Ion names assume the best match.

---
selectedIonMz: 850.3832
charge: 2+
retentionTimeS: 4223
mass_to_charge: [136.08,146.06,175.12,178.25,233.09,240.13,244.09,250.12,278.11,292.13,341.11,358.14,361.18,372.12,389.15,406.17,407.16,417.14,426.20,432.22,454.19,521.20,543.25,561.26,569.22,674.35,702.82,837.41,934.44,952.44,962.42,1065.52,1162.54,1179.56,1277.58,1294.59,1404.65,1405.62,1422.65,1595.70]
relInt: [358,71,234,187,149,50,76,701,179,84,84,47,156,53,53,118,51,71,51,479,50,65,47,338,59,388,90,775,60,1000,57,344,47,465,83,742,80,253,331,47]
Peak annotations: 175.12 is y1; 361.18 is y3; 432.22 is y4; 561.26 is y5; 674.35 is y6; 837.41 is y7; 952.44 is y8; 1065.52 is y9; 1179.56 is y10; 1294.59 is y11; 1422.65 is y12; 278.11 is b2; 406.17 is b3; 521.20 is b4; 543.25 is y5-H2O; 1162.54 is y10-NH3; 1277.58 is y11-NH3; 1404.65 is y12-H2O; 1405.62 is y12-NH3; 702.82 is y12-H2O++; 389.15 is b3-NH3; 250.12 is a2; 244.09 is internal-QD; 292.13 is internal-YQ; 358.14 is internal-QDN; 136.08 is imm(Y)
Suggested sequence: NYQDNLDYLEAGER
Confidence: 99%
Mods: none; Mass error: +1.9 ppm; Bonds covered: 11 of 13; Organism: Moorella thermoacetica; Precursor neutral mass: 1698.752 Da; Residues the ladder does not order: N1-Y2, G12-E13

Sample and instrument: Material from Moorella thermoacetica ATCC 39073 was analysed. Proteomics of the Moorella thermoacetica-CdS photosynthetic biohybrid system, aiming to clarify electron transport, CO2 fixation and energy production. Sample details: strain: ATCC 39073. Peptides were produced with trypsin as the protease. Fragment spectra were generated by HCD and measured on Orbitrap Fusion Lumos.